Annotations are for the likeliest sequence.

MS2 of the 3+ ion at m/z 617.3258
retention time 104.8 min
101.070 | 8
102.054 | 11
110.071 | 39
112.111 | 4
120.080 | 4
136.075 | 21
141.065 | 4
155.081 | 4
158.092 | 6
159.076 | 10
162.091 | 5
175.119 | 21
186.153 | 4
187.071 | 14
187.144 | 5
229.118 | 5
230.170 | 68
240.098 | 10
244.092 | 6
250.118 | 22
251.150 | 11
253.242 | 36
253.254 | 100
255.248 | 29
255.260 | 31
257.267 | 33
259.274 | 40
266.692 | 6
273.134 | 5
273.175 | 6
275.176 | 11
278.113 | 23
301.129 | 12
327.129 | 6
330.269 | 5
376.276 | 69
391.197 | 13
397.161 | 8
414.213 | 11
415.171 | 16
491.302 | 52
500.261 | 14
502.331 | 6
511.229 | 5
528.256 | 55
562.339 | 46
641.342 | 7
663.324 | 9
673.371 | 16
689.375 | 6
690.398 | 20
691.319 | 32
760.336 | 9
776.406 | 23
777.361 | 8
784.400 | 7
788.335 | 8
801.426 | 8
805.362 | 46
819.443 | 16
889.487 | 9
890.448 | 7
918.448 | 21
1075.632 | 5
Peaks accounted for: imm Q at 101.070, imm E at 102.054, imm H at 110.071, imm Y at 136.075, internal AD-CO at 159.076, internal AD at 187.071, whole tag at 230.170, a2 at 250.118, internal LH at 251.150, internal HY-CO at 273.134, b2 at 278.113, internal HY at 301.129, y1 at 376.276, b3 at 391.197, internal YLH at 414.213, internal HYN at 415.171, y2 at 491.302, a4 at 500.261, b4-NH3 at 511.229, b4 at 528.256, y3 at 562.339, a5 at 663.324, y4-NH3 at 673.371, y4 at 690.398, b5 at 691.319, b6-NH3 at 788.335, y5-H2O at 801.426, b6 at 805.362, y5 at 819.443, a7 at 890.448, b7 at 918.448
Suggested sequence: NYLHYNLIEQADK[+229.1629] (confidence 99%)
Modifications: a TMT 6/10/11-plex tag on K13 | Monoisotopic mass: 1848.9573 Da | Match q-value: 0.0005 | Protein: 26S proteasome regulatory subunit RPN3 (MGAL_10B088474, A0A8B6GHX0) | Location: 263-275 | Observed mass: 1848.956 Da | Residues the ladder does not order: N1-Y2

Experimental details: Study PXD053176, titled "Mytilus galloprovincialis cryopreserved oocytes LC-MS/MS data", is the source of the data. Species: Mytilus galloprovincialis. Proteolysis: trypsin. Recorded on LTQ Orbitrap Elite.